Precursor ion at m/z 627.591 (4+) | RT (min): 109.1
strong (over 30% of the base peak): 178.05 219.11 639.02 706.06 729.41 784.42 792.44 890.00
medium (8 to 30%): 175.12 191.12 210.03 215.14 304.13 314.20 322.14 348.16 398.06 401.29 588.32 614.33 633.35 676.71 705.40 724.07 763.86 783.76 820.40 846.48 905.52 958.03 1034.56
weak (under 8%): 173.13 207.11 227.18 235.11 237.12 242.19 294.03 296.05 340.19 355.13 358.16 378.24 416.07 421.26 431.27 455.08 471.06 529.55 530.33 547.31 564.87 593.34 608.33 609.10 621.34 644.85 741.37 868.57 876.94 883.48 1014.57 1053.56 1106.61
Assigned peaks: 175.12 is y1; 304.13 is b3-H2O; 314.20 is y5²⁺; 322.14 is b3; 340.19 is internal-PEI; 378.24 is y6²⁺; 401.29 is y3; 530.33 is y4; 547.31 is y19⁴⁺; 564.87 is y9²⁺; 593.34 is y15³⁺; 639.02 is y16³⁺; 676.71 is y17³⁺; 729.41 is y19³⁺; 763.86 is b14²⁺; 783.76 is y20³⁺; 820.40 is b15²⁺; 868.57 is y7; 876.94 is b16²⁺; 958.03 is y16²⁺; 1014.57 is y17²⁺
Best match: GTYASIHSSGFRDFLLKPEILR
ID confidence: near certain, 99%
Alternative assignments: none close
PTMs: none
Chemical formula: C115H179N31O32
Theoretical neutral mass: 2506.3332 Da
Matched intensity: 29%
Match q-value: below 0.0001
From protein: Spliceosome RNA helicase DDX39B homolog (hel-1, Q18212)
Taxon: Caenorhabditis elegans
Neutral mass: 2506.335 Da
Stretches of unproven order: G1-T2, A4-S5, S8-D13

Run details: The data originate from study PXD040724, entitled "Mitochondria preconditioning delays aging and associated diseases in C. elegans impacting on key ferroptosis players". The origin of the sample is Caenorhabditis elegans. About 4000 worms per sample lysed with a TissueLyser II, in-solution tryptic digestion, micro-SPE clean-up, LC-MS/MS on a Q Exactive. Conditions of this sample: material: whole worms; extract: tryptic digest of worm lysate. Digest: trypsin. The spectra were recorded on Q Exactive.